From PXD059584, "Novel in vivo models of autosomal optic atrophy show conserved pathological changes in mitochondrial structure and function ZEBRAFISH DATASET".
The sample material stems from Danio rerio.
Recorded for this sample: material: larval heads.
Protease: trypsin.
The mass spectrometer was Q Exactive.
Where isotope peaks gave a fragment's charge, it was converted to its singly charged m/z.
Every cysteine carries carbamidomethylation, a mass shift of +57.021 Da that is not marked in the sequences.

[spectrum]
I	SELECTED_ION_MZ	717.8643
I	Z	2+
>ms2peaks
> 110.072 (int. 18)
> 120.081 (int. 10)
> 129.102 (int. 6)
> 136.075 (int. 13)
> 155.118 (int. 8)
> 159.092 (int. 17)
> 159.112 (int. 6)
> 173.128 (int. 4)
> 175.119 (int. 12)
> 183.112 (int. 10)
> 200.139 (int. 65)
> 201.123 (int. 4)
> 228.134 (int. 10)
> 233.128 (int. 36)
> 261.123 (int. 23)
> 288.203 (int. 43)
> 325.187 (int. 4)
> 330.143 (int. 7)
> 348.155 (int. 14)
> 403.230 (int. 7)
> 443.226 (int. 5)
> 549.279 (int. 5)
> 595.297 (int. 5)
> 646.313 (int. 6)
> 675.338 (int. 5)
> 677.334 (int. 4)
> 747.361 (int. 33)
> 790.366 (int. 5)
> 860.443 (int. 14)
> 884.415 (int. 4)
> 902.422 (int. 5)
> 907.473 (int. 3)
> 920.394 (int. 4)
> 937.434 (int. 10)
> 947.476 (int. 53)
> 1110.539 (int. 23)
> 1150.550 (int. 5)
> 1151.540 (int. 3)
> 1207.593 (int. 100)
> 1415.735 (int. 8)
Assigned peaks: [(175.119, "y1+ +R"), (288.203, "y2+ +L"), (403.230, "y3+ +D"), (646.313, "y5+ +QD"), (747.361, "y6+ +T"), (860.443, "y7+ +I"), (947.476, "y8+ +S"), (1110.539, "y9+ +Y"), (1207.593, "y10+ +P"), (228.134, "b2+ +NL"), (325.187, "b3+ +P"), (595.297, "y10-H2O++"), (200.139, "a2+"), (173.128, "int(SI-CO)"), (183.112, "int(SI-H2O)"), (201.123, "int(SI)"), (233.128, "int(PY-CO)"), (261.123, "int(PY)"), (330.143, "int(PYS-H2O)"), (348.155, "int(PYS)"), (136.075, "imm. Y")]
Sequence: NLPYSITQDDLR
Confidence: near certain
Not ruled out: -
Elemental formula: C62H99N17O22; Monoisotopic mass: 1433.7151 Da; Bonds covered: 9 of 11; Source protein: Nucleolin (ncl, F1R6L6); Precursor neutral mass: 1433.714 Da